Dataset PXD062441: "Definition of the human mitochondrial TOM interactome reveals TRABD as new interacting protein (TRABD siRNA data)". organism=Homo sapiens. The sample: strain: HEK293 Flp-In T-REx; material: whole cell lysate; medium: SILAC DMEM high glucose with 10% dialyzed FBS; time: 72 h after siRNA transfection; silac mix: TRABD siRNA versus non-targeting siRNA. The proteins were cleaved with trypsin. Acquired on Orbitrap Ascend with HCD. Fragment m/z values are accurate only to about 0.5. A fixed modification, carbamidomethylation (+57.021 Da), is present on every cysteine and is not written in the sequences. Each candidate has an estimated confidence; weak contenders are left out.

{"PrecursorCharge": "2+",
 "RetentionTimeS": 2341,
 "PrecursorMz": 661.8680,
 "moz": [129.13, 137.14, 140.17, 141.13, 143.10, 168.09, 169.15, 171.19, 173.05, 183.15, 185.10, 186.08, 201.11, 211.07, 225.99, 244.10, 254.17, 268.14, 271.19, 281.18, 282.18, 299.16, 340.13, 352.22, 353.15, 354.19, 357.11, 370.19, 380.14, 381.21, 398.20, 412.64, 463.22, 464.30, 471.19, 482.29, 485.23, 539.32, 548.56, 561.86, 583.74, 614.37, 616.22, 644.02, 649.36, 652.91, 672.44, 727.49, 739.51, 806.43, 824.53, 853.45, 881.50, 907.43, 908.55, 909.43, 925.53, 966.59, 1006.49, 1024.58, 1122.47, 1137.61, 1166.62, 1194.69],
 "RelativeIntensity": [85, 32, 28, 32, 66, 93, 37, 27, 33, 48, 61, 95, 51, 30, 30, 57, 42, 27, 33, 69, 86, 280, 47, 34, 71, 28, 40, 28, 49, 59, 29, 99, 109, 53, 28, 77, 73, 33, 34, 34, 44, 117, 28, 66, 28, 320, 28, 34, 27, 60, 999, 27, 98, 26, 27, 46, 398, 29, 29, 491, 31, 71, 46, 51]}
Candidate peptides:
- QGIVTPIEAQTR(+10.01) (confidence 98%)
Mods: a heavy SILAC label on R12
Formula: C50[13C]6H97N13[15N]4O19
Cleavages seen: 10 of 11
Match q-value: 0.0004
From protein: RNA-binding protein 10 (RBM10, P98175)
Organism: Homo sapiens
Residues whose order the peaks leave open: Q10-T11
Interpreted peaks:
y1 185.10
y4 485.23
y5 614.37
y6 727.49
y7 824.53
y7++ 412.64
y8 925.53
y8++ 463.22
y9 1024.58
y10 1137.61
y11 1194.69
b2 186.08
b3 299.16
b4 398.20
b9 909.43
y2-H2O 268.14
y7-H2O 806.43
y8-H2O 907.43
y8-NH3 908.55
y9-H2O 1006.49
b3-H2O 281.18
b3-NH3 282.18
b4-H2O 380.14
b4-NH3 381.21
b5-NH3 482.29
a3 271.19
a4 370.19
a5 471.19
a9 881.50
b2-H2O or y1-NH3 168.09
p-H2O++ 652.91